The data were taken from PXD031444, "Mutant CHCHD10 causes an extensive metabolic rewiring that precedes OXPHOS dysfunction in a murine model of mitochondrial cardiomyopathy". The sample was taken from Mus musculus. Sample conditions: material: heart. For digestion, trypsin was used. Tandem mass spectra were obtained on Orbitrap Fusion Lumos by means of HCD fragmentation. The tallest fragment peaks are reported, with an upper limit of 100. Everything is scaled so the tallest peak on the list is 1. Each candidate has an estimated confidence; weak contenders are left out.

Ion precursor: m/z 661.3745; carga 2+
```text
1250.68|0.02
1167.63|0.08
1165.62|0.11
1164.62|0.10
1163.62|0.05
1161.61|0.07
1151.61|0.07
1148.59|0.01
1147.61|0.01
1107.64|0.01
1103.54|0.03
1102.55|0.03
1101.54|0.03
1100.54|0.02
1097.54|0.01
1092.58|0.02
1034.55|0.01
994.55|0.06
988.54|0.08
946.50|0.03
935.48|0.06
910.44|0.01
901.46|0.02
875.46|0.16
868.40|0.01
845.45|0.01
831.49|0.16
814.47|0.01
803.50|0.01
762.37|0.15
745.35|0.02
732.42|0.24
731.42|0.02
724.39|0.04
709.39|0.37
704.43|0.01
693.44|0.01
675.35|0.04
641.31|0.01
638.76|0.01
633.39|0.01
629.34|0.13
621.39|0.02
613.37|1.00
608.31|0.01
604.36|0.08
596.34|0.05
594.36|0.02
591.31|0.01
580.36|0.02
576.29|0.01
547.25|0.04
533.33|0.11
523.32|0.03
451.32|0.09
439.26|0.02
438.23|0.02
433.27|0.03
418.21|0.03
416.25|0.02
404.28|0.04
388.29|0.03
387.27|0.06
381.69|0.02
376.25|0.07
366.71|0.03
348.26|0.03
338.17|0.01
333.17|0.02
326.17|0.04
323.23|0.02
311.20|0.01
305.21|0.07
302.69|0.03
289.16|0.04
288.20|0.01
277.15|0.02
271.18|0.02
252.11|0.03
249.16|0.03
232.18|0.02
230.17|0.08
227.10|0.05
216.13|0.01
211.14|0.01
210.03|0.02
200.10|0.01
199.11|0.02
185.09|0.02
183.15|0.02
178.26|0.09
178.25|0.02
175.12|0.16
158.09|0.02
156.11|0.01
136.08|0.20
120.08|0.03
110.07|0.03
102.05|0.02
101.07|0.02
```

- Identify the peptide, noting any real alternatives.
  [TMTpro]-AFADPEVLR
Confidence in the match: secure, 99%

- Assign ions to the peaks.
  E immonium (102.05), F immonium (120.08), y1-NH3 (158.09), y1 (175.12), y2-NH3 (271.18), y2 (288.20), intact tag (305.21), internal PEV (326.17), a1 (348.26), b1 (376.25), y3 (387.27), internal PEVL (439.26), b2 (523.32), b3 (594.36), y5-NH3 (596.34), y5 (613.37), b4 (709.39), b6 (935.48), y8 (946.50), b7 (1034.55)

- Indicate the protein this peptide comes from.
  Ankyrin repeat domain-containing protein 17 (Ankrd17, Q99NH0), residues 190 to 198; the same sequence is also encoded elsewhere (other genes: 2).

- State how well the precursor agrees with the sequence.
  theoretical_mz=661.3754; error=-1.4 ppm.

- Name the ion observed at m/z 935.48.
  m/z 935.48 = b6; the first 6 residues (AFADPE), charge 1+.

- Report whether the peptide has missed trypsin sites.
  There are none.